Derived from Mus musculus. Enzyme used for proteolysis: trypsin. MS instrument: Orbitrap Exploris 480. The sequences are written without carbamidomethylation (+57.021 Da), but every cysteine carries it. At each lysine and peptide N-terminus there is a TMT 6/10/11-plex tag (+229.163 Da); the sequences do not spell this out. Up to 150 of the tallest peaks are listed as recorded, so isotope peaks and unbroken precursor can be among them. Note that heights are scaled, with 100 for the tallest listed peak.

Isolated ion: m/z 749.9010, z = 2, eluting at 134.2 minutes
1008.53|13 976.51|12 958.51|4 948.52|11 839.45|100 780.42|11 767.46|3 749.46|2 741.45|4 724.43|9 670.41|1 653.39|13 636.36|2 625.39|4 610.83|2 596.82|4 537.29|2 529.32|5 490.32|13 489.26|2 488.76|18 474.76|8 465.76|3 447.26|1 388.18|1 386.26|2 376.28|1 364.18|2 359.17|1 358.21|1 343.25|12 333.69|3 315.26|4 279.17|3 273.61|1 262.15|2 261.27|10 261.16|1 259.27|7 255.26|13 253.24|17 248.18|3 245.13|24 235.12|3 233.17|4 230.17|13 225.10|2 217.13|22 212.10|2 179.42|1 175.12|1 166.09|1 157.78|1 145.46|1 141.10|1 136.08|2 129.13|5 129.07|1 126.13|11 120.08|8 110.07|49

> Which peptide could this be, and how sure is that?
LFYADHPFIF (prob. 99%)

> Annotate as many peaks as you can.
{"110.07": "Imm-H", "120.08": "Imm-F", "126.13": "reporter", "129.13": "reporter", "136.08": "Imm-Y", "166.09": "y1", "217.13": "int. PF-CO", "230.17": "intact tag", "235.12": "int. HP", "245.13": "int. PF", "261.16": "y2-H2O", "279.17": "y2", "315.26": "a1", "343.25": "b1", "488.76": "b6++", "489.26": "b6++ iso1", "490.32": "b2", "537.29": "b7++", "610.83": "b8++", "625.39": "a3", "653.39": "b3", "724.43": "b4", "839.45": "b5", "948.52": "a6", "958.51": "b6-H2O", "976.51": "b6"}

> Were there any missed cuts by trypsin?
Zero.